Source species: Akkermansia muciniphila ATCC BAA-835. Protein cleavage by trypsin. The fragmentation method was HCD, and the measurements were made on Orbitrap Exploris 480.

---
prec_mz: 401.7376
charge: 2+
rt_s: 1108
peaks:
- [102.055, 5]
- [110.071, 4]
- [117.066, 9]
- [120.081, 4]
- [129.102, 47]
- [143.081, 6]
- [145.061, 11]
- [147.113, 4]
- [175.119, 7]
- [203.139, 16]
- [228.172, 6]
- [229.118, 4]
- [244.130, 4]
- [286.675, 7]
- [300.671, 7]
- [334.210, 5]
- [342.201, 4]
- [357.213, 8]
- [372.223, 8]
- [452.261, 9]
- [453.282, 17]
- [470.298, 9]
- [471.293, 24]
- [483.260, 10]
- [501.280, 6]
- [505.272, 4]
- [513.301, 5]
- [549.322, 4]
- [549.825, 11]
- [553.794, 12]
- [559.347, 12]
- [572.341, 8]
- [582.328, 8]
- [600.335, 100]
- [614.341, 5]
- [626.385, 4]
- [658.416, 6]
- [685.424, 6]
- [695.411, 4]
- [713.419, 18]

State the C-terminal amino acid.
Alanine, A.

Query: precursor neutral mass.
801.461 Da, obtained as 2 × (m/z − 1.00728).

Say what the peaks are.
203.14,y2
559.35,y5
658.42,y6
145.06,b2
244.13,b3
372.22,b4
471.29,b5
600.34,b6
300.67,b6++
713.42,b7
357.21,b7++
453.28,b5-H2O
582.33,b6-H2O
695.41,b7-H2O
117.07,a2
572.34,a6
685.42,a7
228.17,internal VK
229.12,internal VE
342.20,internal VEL
470.30,internal KVEL
102.06,imm E

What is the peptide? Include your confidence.
SGVKVELA
Match confidence: 99%
Next best: n/a